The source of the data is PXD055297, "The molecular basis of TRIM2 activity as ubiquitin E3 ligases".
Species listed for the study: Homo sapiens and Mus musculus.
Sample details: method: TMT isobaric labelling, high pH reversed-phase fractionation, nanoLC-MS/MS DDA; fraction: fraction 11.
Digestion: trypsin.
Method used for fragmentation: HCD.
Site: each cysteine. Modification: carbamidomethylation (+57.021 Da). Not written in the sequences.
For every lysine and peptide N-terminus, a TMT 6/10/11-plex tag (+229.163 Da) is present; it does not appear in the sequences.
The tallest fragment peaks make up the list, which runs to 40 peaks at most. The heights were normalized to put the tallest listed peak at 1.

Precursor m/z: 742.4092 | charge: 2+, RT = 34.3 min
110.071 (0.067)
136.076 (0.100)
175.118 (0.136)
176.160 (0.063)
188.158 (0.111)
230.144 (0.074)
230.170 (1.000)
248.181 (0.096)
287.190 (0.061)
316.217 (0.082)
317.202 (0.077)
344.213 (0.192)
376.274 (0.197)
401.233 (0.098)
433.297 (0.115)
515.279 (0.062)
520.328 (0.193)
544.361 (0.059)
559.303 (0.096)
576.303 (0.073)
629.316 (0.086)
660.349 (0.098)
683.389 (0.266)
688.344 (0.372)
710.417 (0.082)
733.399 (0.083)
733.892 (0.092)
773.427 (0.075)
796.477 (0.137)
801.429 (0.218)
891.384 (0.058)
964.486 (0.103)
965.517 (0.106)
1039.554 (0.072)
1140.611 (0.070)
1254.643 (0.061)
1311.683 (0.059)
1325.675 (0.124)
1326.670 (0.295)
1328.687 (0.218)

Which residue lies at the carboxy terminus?
K, lysine.

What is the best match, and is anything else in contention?
NTNEIYSGK [0.99]

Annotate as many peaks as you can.
y1+ 376.274, y2+ 433.297, y3+ 520.328, y4+ 683.389, y5+ 796.477, y7+ 1039.554, y8+ 1140.611, b1+ 344.213, b3+ 559.303, b4+ 688.344, b5+ 801.429, b6+ 964.486, a1+ 316.217, a4+ 660.349, p-H2O++ 733.399, p-NH3++ 733.892, immonium Y 136.076, tag ion 230.170

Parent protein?
Integrin beta-1 (ITGB1, P05556, Homo sapiens), residues 543 to 551 (other genes whose proteins hold it: 1).

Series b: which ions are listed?
b1, b3, b4, b5 and b6.

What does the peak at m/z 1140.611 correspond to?
The ion at m/z 1140.611 is y8+, corresponding to the last 8 residues (TNEIYSGK), charge 1+.

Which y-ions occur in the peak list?
y1, y2, y3, y4, y5, y7 and y8.